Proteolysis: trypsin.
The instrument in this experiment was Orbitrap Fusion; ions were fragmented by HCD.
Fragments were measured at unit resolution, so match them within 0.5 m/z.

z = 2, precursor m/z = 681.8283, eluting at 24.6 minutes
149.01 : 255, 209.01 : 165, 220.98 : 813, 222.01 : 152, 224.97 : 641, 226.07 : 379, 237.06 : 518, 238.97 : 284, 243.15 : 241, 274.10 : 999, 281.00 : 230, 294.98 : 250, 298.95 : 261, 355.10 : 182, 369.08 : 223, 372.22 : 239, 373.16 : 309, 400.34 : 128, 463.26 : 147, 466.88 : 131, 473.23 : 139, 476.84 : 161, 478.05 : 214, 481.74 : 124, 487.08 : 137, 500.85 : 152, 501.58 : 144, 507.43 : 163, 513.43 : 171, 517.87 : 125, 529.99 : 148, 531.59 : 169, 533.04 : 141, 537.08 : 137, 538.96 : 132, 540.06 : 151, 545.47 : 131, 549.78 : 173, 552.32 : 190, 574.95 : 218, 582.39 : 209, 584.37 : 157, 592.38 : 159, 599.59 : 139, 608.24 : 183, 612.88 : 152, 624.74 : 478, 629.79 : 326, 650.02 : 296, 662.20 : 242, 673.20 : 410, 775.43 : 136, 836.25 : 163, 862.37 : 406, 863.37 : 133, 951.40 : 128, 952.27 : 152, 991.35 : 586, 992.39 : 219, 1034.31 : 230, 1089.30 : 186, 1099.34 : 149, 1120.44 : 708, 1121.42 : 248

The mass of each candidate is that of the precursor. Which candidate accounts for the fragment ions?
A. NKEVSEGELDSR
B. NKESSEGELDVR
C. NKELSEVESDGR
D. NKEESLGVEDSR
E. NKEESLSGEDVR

Answer: E
Matched b and y fragment ions: 5 for A, 8 for B, 7 for C, 9 for D and 14 for E.

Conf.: almost certain
Fragment ions:
224.97	b2-H2O
243.15	b2
274.10	y2
355.10	b3-NH3
372.22	b3
473.23	a4
624.74	y11 2+
662.20	y6
775.43	y7
862.37	y8
863.37	y8 13C
991.35	y9
992.39	y9 13C
1089.30	b10
1120.44	y10
1121.42	y10 13C